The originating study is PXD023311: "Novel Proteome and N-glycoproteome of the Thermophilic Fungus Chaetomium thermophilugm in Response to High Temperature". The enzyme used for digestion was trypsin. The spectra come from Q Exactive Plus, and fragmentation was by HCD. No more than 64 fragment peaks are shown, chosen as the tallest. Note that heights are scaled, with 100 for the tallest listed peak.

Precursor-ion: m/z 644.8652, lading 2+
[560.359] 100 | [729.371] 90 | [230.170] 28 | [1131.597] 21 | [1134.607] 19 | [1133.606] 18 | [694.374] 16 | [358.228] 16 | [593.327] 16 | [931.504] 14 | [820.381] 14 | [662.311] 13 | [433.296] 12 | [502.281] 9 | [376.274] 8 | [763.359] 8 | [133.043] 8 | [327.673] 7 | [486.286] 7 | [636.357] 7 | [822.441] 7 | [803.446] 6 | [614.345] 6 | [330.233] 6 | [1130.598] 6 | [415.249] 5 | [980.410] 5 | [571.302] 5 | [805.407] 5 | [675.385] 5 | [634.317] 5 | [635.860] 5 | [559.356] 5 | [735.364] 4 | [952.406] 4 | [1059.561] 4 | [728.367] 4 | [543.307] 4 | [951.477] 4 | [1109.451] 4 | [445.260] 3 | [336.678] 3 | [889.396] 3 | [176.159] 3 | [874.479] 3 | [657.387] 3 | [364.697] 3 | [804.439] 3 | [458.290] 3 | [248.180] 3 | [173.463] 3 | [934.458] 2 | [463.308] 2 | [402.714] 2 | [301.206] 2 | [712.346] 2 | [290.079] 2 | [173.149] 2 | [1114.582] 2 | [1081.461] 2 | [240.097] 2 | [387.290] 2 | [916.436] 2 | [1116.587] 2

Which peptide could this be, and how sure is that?
[TMT6plex]-QGAGADPSK[TMT6plex]
Reliability: very strong, 99%

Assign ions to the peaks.
| m/z | ion |
|---|---|
| 560.359 | y3 |
| 729.371 | b6 |
| 230.170 | intact tag |
| 358.228 | b1 |
| 931.504 | y8 |
| 376.274 | y1 |
| 486.286 | b3 |
| 636.357 | parent-NH3^2 |
| 803.446 | y6 |
| 614.345 | b5 |
| 330.233 | a1 |
| 415.249 | b2 |
| 675.385 | y4 |
| 635.860 | parent-H2O^2 |
| 543.307 | b4 |
| 874.479 | y7 |
| 458.290 | a3 |
| 463.308 | y2 |
| 712.346 | b6-NH3 |

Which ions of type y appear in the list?
y1, y2, y3, y4, y6, y7 and y8.

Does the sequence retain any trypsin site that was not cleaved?
Missed sites: 0.

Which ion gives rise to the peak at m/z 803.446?
What appears at m/z 803.446 is y6, namely the last 6 residues (GADPSK), charge 1+.

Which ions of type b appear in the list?
b1, b2, b3, b4, b5 and b6.